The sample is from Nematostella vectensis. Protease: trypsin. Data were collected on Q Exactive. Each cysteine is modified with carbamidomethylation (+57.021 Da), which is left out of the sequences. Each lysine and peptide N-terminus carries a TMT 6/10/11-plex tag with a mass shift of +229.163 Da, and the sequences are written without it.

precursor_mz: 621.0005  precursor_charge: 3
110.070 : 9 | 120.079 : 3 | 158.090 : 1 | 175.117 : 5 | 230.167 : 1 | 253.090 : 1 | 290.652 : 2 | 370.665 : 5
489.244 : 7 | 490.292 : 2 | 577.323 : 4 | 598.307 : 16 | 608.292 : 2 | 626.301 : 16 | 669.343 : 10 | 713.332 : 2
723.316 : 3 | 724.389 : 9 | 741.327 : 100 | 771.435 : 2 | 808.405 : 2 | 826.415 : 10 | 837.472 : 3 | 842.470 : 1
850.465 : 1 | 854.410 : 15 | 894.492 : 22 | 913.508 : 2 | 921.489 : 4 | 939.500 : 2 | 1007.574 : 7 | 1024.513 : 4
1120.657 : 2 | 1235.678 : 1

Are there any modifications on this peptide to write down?
None.

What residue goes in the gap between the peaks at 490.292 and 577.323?
Delta = 87.031; match: serine (S) (residue mass 87.032).

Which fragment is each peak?
175.12 [y1 +R], 490.29 [y4 +TTL], 577.32 [y5 +S], 724.39 [y6 +F], 837.47 [y7 +I], 894.49 [y8 +G], 1007.57 [y9 +I], 1120.66 [y10 +L], 1235.68 [y11 +D], 489.24 [b3 +DGS], 626.30 [b4 +H], 741.33 [b5 +D], 854.41 [b6 +L], 1024.51 [b8 +IG], 158.09 [y1-NH3], 608.29 [b4-H2O], 723.32 [b5-H2O], 598.31 [a4], 713.33 [a5], 826.42 [a6], 253.09 [internal HD], 110.07 [immonium H], 120.08 [immonium F], 230.17 [cleaved tag]

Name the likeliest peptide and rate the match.
DGSHDLIGIFSTTLR (very strong)

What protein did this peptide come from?
C2 domain-containing protein (NEMVEDRAFT_v1g241105, A7RW53), residues 214 to 228.

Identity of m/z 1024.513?
For m/z 1024.513, the assignment is b8: the first 8 residues (DGSHDLIG), charge 1+.